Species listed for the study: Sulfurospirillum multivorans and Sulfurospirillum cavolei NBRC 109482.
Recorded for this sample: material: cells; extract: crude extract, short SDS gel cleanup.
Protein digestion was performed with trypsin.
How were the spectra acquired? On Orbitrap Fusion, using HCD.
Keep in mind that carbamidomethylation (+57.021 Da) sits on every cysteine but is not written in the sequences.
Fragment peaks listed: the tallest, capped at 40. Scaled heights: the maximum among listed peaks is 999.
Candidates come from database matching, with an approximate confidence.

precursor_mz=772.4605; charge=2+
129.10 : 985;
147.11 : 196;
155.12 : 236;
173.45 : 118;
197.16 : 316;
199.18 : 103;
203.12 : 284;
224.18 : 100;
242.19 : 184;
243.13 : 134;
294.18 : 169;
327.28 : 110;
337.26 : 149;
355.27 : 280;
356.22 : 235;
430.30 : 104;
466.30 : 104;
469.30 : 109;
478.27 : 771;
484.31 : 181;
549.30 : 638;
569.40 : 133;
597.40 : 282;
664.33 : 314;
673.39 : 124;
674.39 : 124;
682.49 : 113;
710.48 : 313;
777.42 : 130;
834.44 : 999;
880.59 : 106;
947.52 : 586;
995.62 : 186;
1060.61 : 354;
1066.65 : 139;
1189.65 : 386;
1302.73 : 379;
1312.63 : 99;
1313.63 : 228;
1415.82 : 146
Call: KLIELLGIDAPSFK
Reliability: very strong
Modifications: none; Explained intensity: 84%; Protein's organism: Sulfurospirillum multivorans; Residues the ladder does not order: P11-S12
Fragment ions:
| m/z | ion |
|---|---|
| 147.11 | y1 +K |
| 294.18 | y2 +F |
| 478.27 | y4 +PS |
| 549.30 | y5 +A |
| 664.33 | y6 +D |
| 777.42 | y7 +I |
| 834.44 | y8 +G |
| 947.52 | y9 +L |
| 1060.61 | y10 +L |
| 1189.65 | y11 +E |
| 1302.73 | y12 +I |
| 1415.82 | y13 +L |
| 242.19 | b2 +KL |
| 355.27 | b3 +I |
| 484.31 | b4 +E |
| 597.40 | b5 +L |
| 710.48 | b6 +L |
| 880.59 | b8 +GI |
| 995.62 | b9 +D |
| 1066.65 | b10 +A |
| 129.10 | y1-H2O |
| 224.18 | b2-H2O |
| 337.26 | b3-H2O |
| 466.30 | b4-H2O |
| 327.28 | a3 |
| 569.40 | a5 |
| 682.49 | a6 |
| 243.13 | internal IE |
| 356.22 | internal LIE |
| 469.30 | internal LIEL |